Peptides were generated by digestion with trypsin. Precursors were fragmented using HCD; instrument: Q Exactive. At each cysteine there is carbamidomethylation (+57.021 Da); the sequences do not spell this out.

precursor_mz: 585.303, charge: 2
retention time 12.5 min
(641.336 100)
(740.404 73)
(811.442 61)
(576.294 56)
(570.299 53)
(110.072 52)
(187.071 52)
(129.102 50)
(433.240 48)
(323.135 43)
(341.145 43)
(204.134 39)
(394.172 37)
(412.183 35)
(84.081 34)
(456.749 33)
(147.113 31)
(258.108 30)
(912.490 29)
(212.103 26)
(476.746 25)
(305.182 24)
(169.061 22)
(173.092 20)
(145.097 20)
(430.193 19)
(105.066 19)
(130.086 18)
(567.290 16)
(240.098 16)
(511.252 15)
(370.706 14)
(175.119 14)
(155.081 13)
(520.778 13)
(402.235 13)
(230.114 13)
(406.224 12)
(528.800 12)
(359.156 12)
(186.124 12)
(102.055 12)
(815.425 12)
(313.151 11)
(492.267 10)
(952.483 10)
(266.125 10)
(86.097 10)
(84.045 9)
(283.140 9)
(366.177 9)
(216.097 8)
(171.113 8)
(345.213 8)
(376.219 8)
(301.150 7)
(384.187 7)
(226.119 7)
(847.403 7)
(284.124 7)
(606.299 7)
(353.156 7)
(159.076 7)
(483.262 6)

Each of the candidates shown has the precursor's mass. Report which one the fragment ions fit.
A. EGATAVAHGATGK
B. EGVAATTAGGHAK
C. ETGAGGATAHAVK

The peptide is EGATAVAHGATGK (A). The b and y ions that match come to 19 for A, 5 for B and 5 for C.

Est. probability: 0.99
Fragment ions:
m/z 84.05: imm(E-H2O)
m/z 84.08: imm(K-NH3)
m/z 102.06: a1
m/z 110.07: imm(H)
m/z 129.10: y1-H2O
m/z 130.09: y1-NH3
m/z 145.10: int AT-CO
m/z 147.11: y1
m/z 155.08: int AT-H2O
m/z 159.08: a2
m/z 169.06: b2-H2O
m/z 171.11: int AV
m/z 173.09: int AT
m/z 186.12: y2-H2O
m/z 187.07: b2
m/z 204.13: y2
m/z 230.11: a3
m/z 240.10: b3-H2O
m/z 258.11: b3
m/z 266.13: int AHG
m/z 301.15: int GATA
m/z 305.18: y3
m/z 341.15: b4-H2O
m/z 359.16: b4
m/z 370.71: y8^2+
m/z 376.22: y4
m/z 406.22: y9^2+
m/z 412.18: b5-H2O
m/z 430.19: b5
m/z 433.24: y5
m/z 456.75: y10^2+
m/z 483.26: y11-H2O^2+
m/z 492.27: y11^2+
m/z 511.25: b6-H2O
m/z 520.78: y12^2+
m/z 570.30: y6
m/z 576.29: precursor-H2O^2+
m/z 641.34: y7
m/z 740.40: y8
m/z 811.44: y9
m/z 847.40: b10-H2O
m/z 912.49: y10